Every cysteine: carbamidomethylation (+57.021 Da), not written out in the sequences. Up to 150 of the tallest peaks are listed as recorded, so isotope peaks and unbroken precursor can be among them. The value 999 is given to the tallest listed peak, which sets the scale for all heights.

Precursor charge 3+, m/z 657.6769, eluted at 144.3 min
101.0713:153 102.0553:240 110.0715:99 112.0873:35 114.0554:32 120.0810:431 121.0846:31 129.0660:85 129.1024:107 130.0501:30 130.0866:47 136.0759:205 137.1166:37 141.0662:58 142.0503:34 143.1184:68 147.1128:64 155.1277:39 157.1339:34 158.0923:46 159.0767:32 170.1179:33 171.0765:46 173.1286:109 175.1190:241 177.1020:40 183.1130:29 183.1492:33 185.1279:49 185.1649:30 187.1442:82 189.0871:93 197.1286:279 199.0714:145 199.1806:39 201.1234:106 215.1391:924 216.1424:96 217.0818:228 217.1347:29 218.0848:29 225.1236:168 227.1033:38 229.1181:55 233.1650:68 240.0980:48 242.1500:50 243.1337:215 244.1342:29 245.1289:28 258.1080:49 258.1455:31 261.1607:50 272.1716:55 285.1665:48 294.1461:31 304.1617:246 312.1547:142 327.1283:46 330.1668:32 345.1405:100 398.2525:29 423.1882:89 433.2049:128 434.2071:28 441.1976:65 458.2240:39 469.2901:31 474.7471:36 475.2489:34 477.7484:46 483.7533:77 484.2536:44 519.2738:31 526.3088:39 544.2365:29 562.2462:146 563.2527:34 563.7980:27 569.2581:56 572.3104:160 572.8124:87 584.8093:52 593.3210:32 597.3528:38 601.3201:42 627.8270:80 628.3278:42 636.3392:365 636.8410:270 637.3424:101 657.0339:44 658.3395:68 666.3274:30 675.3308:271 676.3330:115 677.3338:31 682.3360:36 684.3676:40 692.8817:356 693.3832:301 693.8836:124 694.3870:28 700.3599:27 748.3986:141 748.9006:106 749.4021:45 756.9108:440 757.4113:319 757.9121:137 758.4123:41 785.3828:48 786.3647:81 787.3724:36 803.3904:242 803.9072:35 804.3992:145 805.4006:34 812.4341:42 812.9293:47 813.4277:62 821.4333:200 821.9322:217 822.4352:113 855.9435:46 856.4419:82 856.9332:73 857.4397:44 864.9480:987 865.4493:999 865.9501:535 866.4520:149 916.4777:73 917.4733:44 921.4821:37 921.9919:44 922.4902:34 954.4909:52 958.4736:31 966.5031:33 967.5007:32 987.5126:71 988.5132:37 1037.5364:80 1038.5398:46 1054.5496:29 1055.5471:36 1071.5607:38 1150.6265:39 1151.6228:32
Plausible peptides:
  ELSEQIQRALQLEEER (prob. 0.99)
Mods: none
Formula: C82H139N25O31
Matched intensity: 80%
Bond coverage: 15 of 15
Precursor neutral mass: 1970.009 Da
Order not fixed by the main ion series: none
Marked peaks: 175.1190 y1, 304.1617 y2, 433.2049 y3, 562.2462 y4, 675.3308 y5, 803.3904 y6, 916.4777 y7, 987.5126 y8, 572.3104 y9 2+, 636.3392 y10 2+, 692.8817 y11 2+, 756.9108 y12 2+, 821.4333 y13 2+, 864.9480 y14 2+, 921.4821 y15 2+, 243.1337 b2, 330.1668 b3, 1055.5471 b9, 158.0923 y1-NH3, 544.2365 y4-H2O, 785.3828 y6-H2O, 786.3647 y6-NH3, 563.7980 y9-NH3 2+, 627.8270 y10-NH3 2+, 684.3676 y11-NH3 2+, 748.3986 y12-NH3 2+, 812.4341 y13-H2O 2+, 855.9435 y14-H2O 2+, 856.4419 y14-NH3 2+, 225.1236 b2-H2O, 312.1547 b3-H2O, 441.1976 b4-H2O, 569.2581 b5-H2O, 682.3360 b6-H2O, 966.5031 b8-H2O, 483.7533 b8-H2O 2+, 1037.5364 b9-H2O, 519.2738 b9-H2O 2+, 1150.6265 b10-H2O, 102.0553 a1, 215.1391 a2, 157.1339 internal AL-CO, 173.1286 internal LS-CO, 183.1130 internal LS-H2O, 185.1279 internal AL, 189.0871 internal SE-CO, 199.0714 internal SE-H2O, 201.1234 internal LS, 217.0818 internal SE, 240.0980 internal EQ-H2O, 242.1500 internal QI, 258.1080 internal EQ, 285.1665 internal QR, 327.1283 internal SEQ-H2O, 345.1405 internal SEQ, 398.2525 internal IQR, 458.2240 internal LSEQ, 469.2901 internal IQRA, 526.3088 internal QIQR, 101.0713 Imm-Q, 112.0873 Imm-R-NH3, 216.1424 a2 isotope, 218.0848 internal SE isotope, 244.1342 b2 isotope, 434.2071 y3 isotope, 484.2536 b8-H2O 2+ isotope, 563.2527 y4 isotope, 572.8124 y9 2+ isotope, 628.3278 y10-NH3 2+ isotope, 636.8410 y10 2+ isotope, 637.3424 y10 2+ 2nd isotope, 676.3330 y5 isotope, 677.3338 y5 2nd isotope, 693.3832 y11 2+ isotope, 693.8836 y11 2+ 2nd isotope, 694.3870 y11 2+ 3rd isotope, 748.9006 y12-NH3 2+ isotope, 749.4021 y12-NH3 2+ 2nd isotope, 757.4113 y12 2+ isotope, 757.9121 y12 2+ 2nd isotope, 758.4123 y12 2+ 3rd isotope, 787.3724 y6-NH3 isotope, 804.3992 y6 isotope, 805.4006 y6 2nd isotope, 812.9293 y13-H2O 2+ isotope, 813.4277 y13-H2O 2+ 2nd isotope, 821.9322 y13 2+ isotope, 822.4352 y13 2+ 2nd isotope, 865.4493 y14 2+ isotope, 865.9501 y14 2+ 2nd isotope, 866.4520 y14 2+ 3rd isotope, 917.4733 y7 isotope, 921.9919 y15 2+ isotope, 922.4902 y15 2+ 2nd isotope, 967.5007 b8-H2O isotope, 988.5132 y8 isotope, 1038.5398 b9-H2O isotope, 1151.6228 b10-H2O isotope

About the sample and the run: The sample derives from Homo sapiens. Sample details: material: formalin-fixed paraffin-embedded tumor tissue; clinical group: diffuse large B-cell lymphoma; mixed: patient tumor and super-SILAC cell line standard; extract: tryptic peptides, strong anion exchange fractionation. The proteins were cleaved with trypsin. The technique used to fragment the peptides was HCD.